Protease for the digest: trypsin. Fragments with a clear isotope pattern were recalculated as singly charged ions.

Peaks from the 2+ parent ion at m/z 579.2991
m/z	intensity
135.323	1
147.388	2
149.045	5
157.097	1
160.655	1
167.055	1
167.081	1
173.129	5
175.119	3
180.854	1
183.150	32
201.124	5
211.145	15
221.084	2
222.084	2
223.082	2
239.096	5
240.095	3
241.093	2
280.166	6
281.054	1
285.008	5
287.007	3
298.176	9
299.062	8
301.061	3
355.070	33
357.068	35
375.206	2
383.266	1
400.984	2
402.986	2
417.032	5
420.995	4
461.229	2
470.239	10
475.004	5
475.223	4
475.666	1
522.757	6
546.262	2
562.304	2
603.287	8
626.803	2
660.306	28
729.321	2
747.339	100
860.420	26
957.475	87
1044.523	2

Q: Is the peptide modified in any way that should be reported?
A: The answer is no.

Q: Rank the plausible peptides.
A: LSPLSGGAGGGER
Posterior probability: 99%

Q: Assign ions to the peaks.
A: {"173.129": "a2", "175.119": "y1", "183.150": "internal PL-CO", "201.124": "b2", "211.145": "internal PL", "280.166": "b3-H2O", "298.176": "b3", "470.239": "y11-H2O^2", "475.223": "y5", "522.757": "y12^2", "546.262": "y6", "603.287": "y7", "660.306": "y8", "729.321": "y9-H2O", "747.339": "y9", "860.420": "y10", "957.475": "y11"}

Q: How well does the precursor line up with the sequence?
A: Theoretical m/z 579.2991; mass error 0.0 ppm.